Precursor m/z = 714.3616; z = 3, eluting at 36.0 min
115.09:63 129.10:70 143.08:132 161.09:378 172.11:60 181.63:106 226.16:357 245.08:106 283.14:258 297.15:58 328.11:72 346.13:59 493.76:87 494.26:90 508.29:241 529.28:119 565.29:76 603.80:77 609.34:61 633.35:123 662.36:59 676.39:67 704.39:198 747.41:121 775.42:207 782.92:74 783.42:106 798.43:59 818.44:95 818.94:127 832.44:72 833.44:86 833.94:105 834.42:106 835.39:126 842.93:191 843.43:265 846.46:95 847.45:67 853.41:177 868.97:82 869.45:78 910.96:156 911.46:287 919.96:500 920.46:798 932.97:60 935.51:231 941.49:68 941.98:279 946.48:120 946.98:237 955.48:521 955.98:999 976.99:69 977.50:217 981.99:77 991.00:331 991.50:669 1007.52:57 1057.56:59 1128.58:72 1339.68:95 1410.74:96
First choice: EDTPKPGQPGQAPRPAGPGAAAA
Confidence: 0.90
PTMs: none | Formula: C91H145N29O31 | Error: -1.5 ppm | Matched intensity: 63% | Cleavages seen: 8 of 22 | Precursor neutral mass: 2140.063 Da
Ion assignments: y2-H2O (143.08), y2 (161.09), b2 (245.08), int. PGQ (283.14), int. QAP (297.15), b3-H2O (328.11), b3 (346.13), int. PKPGQ (508.29), b12²⁺ (603.80), b8-H2O (835.39), b17²⁺ (842.93), b17²⁺+i (843.43), b8 (853.41), b19-H2O²⁺ (910.96), b19-NH3²⁺ (911.46), b19²⁺ (919.96), b19²⁺+i (920.46), y11 (935.51), b20-H2O²⁺ (946.48), b20-NH3²⁺ (946.98), b20²⁺ (955.48), b20²⁺+i (955.98), b21-H2O²⁺ (981.99), b21²⁺ (991.00), b21²⁺+i (991.50)

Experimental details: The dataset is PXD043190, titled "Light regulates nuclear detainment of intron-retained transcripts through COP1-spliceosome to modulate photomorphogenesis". Sample species: Arabidopsis thaliana. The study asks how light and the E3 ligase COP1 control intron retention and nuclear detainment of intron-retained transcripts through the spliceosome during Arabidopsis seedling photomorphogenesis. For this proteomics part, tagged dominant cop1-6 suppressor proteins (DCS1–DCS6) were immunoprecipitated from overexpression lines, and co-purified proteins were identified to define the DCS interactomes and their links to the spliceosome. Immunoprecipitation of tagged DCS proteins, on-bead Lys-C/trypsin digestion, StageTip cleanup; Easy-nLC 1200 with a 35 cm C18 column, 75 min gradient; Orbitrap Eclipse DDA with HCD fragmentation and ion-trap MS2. The sample: genotype: DCS1 overexpression (YFP tag); treatment: immunoprecipitation bait DCS1 (YFP tag). The peptides result from digestion with trypsin. Ions fragmented via HCD.